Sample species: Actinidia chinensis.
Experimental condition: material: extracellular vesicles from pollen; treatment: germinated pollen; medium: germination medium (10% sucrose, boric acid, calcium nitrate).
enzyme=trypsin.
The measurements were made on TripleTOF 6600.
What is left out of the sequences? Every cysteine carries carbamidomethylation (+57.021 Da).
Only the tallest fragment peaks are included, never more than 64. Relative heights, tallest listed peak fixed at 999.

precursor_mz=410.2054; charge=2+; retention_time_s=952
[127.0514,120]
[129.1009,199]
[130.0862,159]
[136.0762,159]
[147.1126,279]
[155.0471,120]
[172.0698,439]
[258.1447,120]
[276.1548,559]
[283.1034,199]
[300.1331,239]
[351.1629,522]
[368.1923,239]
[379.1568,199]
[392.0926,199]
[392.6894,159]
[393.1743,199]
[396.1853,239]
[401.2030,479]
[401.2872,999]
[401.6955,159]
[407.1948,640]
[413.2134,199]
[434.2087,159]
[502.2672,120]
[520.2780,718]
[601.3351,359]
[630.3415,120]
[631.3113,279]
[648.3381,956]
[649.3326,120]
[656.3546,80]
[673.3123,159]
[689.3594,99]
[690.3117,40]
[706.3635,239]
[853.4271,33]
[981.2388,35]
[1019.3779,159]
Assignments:
- 129.1009: y1-H2O
- 130.0862: y1-NH3
- 147.1126: y1
- 155.0471: b2-NH3
- 172.0698: b2
- 258.1447: y2-H2O
- 276.1548: y2
- 283.1034: b3-NH3
- 300.1331: b3
- 396.1853: b4-NH3
- 401.2030: prec-H2O 2+
- 401.6955: prec-NH3 2+
- 407.1948: y3
- 413.2134: b4
- 502.2672: y4-H2O
- 520.2780: y4
- 631.3113: y5-NH3
- 648.3381: y5
Assignment: GNQLMEK
Certainty: firm
Formula: C33H58N10O12S; Calculated monoisotopic mass: 818.3956 Da; Precursor error: +0.7 ppm; Intensity explained: 58%; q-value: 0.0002; Organism: Actinidia chinensis; Observed mass: 818.396 Da; Stretches of unproven order: G1-N2